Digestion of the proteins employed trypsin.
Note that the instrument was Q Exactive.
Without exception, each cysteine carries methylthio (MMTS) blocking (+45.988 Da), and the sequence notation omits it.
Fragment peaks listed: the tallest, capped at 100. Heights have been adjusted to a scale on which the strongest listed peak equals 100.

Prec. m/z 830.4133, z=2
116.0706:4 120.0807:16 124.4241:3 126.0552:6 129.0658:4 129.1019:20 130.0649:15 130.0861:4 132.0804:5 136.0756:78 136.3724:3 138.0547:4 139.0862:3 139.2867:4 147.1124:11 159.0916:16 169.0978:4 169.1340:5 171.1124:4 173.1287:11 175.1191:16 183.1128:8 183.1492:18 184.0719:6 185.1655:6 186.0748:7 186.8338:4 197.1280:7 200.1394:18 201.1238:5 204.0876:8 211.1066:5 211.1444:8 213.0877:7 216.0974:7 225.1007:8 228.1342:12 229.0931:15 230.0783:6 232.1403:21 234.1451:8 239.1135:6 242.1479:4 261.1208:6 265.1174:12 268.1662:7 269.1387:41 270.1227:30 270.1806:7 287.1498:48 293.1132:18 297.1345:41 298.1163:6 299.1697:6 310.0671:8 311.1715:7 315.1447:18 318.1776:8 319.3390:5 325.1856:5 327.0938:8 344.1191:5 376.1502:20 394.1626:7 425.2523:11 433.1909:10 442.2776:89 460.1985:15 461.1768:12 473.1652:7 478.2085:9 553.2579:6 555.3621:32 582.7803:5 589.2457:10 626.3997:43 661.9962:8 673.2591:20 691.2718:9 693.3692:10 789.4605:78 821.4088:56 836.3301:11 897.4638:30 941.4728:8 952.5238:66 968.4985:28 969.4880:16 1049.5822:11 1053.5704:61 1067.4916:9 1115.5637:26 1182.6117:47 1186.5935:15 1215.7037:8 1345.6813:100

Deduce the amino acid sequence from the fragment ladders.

Neutral precursor mass: 1658.812 Da, from m/z 830.4133 at charge 2+.

y ladder, read from the C-terminal end, beginning with water plus a proton (19.018):
y1 175.1191: +156.1013 = R
y2 232.1403: +57.0212 = G
y4 442.2776: +210.1373 = a mass that would fit L/I + P
y5 555.3621: +113.0845 = L/I
y6 626.3997: +71.0376 = A
y7 789.4605: +163.0608 = Y
y8 952.5238: +163.0633 = Y
y9 1053.5704: +101.0466 = T
y10 1182.6117: +129.0413 = E
y11 1345.6813: +163.0696 = Y
Whole peptide (MH+) minus the last y ion: 314.14 = a mass that would fit Q + W

b ions: N-terminus first, starting mass one proton (1.007):
b2 315.1447: +314.1374 = a mass that would fit Q + W
b3 478.2085: +163.0638 = Y

Putting the steps together: <314.1374>YETYYAL<210.1373>GR. This is not a full sequence. Any L could be I.

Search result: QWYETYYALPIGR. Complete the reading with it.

The gap of 314.1374 is QW, calculated 314.138.
The gap of 210.1373 is PI, calculated 210.137.
Total: 1658.809 Da calculated, 1658.812 Da from the precursor.

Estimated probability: 99%
Fragment assignments: 136.08 (Y immonium), 159.09 (W immonium), 171.11 (int(IG)), 175.12 (y1), 183.15 (int(LP-CO)), 211.14 (int(LP)), 232.14 (y2), 265.12 (int(TY)), 268.17 (int(PIG)), 287.15 (a2), 293.11 (int(YE)), 297.13 (b2-H2O), 298.12 (b2-NH3), 315.14 (b2), 376.15 (int(YET-H2O)), 394.16 (int(YET)), 425.25 (y4-NH3), 442.28 (y4), 460.20 (b3-H2O), 461.18 (b3-NH3), 478.21 (b3), 555.36 (y5), 589.25 (b4-H2O), 626.40 (y6), 691.27 (b5-NH3), 789.46 (y7), 821.41 (precursor-H2O^2+), 952.52 (y8), 1053.57 (y9), 1182.61 (y10), 1345.68 (y11)